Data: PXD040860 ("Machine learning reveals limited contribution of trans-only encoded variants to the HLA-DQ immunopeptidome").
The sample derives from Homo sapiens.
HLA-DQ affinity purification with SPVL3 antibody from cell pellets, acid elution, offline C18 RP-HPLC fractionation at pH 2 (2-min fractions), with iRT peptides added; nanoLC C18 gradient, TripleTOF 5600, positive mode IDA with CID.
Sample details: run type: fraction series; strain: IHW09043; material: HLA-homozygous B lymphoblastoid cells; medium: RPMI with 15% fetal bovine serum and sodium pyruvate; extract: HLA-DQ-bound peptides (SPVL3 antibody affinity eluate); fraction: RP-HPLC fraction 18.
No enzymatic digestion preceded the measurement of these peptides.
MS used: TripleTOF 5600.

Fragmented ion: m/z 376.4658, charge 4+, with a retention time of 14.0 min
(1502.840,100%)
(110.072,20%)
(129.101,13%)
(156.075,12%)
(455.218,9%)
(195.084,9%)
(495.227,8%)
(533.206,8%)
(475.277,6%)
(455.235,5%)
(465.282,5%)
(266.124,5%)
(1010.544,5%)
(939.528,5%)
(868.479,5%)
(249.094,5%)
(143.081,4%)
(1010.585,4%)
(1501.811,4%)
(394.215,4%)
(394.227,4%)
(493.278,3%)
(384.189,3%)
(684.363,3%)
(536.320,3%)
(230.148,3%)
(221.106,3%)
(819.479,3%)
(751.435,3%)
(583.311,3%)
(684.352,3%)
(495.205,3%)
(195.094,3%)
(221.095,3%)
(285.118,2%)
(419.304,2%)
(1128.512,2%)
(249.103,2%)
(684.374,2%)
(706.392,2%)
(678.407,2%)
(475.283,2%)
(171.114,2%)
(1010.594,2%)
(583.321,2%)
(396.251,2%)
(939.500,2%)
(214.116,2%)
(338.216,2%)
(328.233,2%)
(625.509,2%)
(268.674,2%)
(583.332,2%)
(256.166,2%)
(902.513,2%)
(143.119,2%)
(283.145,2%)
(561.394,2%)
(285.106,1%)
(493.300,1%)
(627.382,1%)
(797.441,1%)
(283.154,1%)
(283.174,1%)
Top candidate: HGAKVAAALTKAVEH
ID confidence: 99%
Chemical formula: C66H111N21O19 | Theoretical neutral mass: 1501.8365 Da | Error: -1.6 ppm | Backbone bonds with an ion: 13 of 14 | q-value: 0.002 | Source protein: Hemoglobin subunit alpha (HBA, P01966) | Protein positions: 59-73 | Protein's organism: Bos taurus | Precursor neutral mass: 1501.834 Da
Annotation:
  156.075 y1
  285.118 y2
  384.189 y3
  455.218 y4
  583.321 y5
  684.363 y6
  797.441 y7
  868.479 y8
  939.528 y9
  1010.544 y10
  195.084 b2
  266.124 b3
  394.215 b4
  493.278 b5
  706.392 b8
  819.479 b9
  283.154 y5-H2O++
  475.277 b5-H2O
  902.513 b10-H2O
  214.116 int AAA
  110.072 imm(H)